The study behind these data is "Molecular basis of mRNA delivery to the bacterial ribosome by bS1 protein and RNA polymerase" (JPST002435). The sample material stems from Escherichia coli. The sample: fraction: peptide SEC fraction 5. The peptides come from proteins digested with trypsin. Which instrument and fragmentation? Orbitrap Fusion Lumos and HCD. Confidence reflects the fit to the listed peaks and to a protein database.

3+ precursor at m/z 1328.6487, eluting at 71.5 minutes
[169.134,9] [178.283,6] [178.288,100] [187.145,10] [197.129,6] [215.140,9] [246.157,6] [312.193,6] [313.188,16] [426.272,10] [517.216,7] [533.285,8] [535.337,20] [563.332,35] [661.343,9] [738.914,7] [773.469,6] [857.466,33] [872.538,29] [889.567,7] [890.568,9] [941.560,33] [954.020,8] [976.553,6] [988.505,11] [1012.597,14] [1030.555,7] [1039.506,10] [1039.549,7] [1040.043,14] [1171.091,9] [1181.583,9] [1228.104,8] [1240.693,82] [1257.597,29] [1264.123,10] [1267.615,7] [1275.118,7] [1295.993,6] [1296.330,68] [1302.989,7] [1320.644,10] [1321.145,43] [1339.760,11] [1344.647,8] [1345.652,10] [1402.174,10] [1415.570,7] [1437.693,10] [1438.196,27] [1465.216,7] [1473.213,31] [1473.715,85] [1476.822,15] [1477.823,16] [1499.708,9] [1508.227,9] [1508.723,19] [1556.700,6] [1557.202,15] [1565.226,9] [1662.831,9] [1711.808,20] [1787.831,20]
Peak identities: y2 +AR 246.157, y9 1030.555, y11 +PL 1240.693, y12 +V 1339.760, y13 +H 1476.822, y13++ 738.914, y19++ 1039.549, y22++ +DFD 1228.104, y24++ +NA 1320.644, y25++ +Y 1402.174, y26++ +A 1437.693, y27++ +A 1473.213, b3 +AIQ 313.188, b4 +L 426.272, b5 +H 563.332, a5 535.337, PLT internal 312.193, y19++ iso1 1040.043, y26++ iso1 1438.196, y27++ iso1 1473.715, y13 iso1 1477.823
Call: AIQLHP(ox)LVC(triox)AAYNADFDGDQMAVHVPLTLEAQLEAR (0.30) / AIQLHPLVC(triox)AAYNADFDGDQM(ox)AVHVPLTLEAQLEAR (0.05)